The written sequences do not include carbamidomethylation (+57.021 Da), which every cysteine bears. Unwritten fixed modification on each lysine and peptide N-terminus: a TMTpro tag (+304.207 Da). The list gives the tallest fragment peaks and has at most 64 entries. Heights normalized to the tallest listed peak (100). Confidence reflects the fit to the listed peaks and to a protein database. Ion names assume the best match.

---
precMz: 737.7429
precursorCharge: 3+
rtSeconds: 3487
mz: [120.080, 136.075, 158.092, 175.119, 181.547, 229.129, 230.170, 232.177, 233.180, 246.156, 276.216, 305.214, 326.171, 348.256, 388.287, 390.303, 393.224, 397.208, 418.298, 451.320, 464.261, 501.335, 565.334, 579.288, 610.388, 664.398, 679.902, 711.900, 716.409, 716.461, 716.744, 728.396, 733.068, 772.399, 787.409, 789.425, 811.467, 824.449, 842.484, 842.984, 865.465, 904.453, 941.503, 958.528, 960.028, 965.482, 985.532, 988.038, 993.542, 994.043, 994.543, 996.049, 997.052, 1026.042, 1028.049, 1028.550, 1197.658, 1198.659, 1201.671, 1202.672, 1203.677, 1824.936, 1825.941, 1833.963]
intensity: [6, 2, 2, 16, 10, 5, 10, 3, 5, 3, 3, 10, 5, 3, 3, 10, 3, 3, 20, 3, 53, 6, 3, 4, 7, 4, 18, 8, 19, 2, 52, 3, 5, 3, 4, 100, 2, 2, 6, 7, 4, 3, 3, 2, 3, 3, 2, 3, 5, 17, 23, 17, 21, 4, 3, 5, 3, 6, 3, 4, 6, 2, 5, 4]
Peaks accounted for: 789.425: y7 | 464.261: y4 | 418.298: b1 | 716.409: precursor-CH4SO³⁺ | 175.119: y1 | 305.214: tag ion | 390.303: a1 | 711.900: b6²⁺ | 120.080: F immonium | 501.335: b2-CH4SO | 229.129: y2-NH3 | 326.171: internal DPL | 579.288: y5 | 664.398: b3-CH4SO | 904.453: y8 | 772.399: y7-NH3 | 565.334: b2 | 728.396: b3 | 397.208: internal PLDA | 246.156: y2 | 393.224: y3 | 811.467: b4-CH4SO | 136.075: Y immonium | 158.092: y1-NH3
Top hit: LM(ox)YFKDPLDAFAR
Certainty: confident, 99%
Precursor error: +0.6 ppm
Bond coverage: 10 of 12
Source protein: ArfGAP with dual PH domains 1 (Adap1, E9PY16)
Location: 282-294
Organism: Mus musculus
Neutral mass: 2210.207 Da
Residues whose order the peaks leave open: F4-K5, P7-L8

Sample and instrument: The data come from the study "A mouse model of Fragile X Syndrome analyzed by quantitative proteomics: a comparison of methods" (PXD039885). The sample comes from Mus musculus. Experimental condition: material: cerebellum; tmt mix: wild type and Fmr1 knockout. Cleavage enzyme: trypsin. Mass spectrometer Orbitrap Eclipse, fragmentation HCD.